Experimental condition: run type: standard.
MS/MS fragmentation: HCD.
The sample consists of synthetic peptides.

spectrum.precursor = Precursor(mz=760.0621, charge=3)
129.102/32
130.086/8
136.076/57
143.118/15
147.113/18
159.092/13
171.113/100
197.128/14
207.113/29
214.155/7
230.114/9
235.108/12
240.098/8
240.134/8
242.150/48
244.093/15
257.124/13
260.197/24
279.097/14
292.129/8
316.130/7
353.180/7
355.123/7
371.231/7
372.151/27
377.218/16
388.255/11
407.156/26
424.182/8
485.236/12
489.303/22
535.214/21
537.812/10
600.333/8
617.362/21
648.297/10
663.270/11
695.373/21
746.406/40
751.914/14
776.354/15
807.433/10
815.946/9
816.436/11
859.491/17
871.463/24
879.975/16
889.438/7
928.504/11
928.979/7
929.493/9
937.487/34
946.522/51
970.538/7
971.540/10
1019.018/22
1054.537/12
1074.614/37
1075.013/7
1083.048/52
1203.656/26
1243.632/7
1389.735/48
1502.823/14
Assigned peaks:
  147.113 y1 +K
  260.197 y2 +I
  388.255 y3 +Q
  489.303 y4 +T
  617.362 y5 +Q
  746.406 y6 +E
  859.491 y7 +I
  946.522 y8 +S
  1074.614 y9 +K
  537.812 y9++
  1203.656 y10 +E
  1389.735 y11 +W
  695.373 y11++
  1502.823 y12 +I
  751.914 y12++
  815.946 y13++ +Q
  879.975 y14++ +Q
  937.487 y15++ +D
  1019.018 y16++ +Y
  1054.537 y17++ +A
  1083.048 y18++ +G
  171.113 b2 +IG
  242.150 b3 +A
  648.297 b6 +YDQ
  776.354 b7 +Q
  889.438 b8 +I
  129.102 y1-H2O
  130.086 y1-NH3
  371.231 y3-NH3
  600.333 y5-NH3
  928.504 y8-H2O
  929.493 y8-NH3
  807.433 y13-NH3++
  871.463 y14-NH3++
  928.979 y15-NH3++
  143.118 a2
  214.155 a3
  207.113 internal-AY-CO
  230.114 internal-QT
  235.108 internal-AY
  244.093 internal-DQ
  257.124 internal-QQ
  279.097 internal-YD
  292.129 internal-GAY
  316.130 internal-WE
  372.151 internal-DQQ
  407.156 internal-YDQ
  485.236 internal-DQQI
  535.214 internal-YDQQ
  136.076 imm. Y
  159.092 imm. W
Putative peptide: IGAYDQQIWEKSIEQTQIK, 99%
PTMs: none; Molecular formula: C102H160N26O33; Mass error: +0.2 ppm; Share of listed intensity explained: 90%; Cleavages seen: 18 of 18; Measured neutral mass: 2277.164 Da; Order not shown by the fragments: none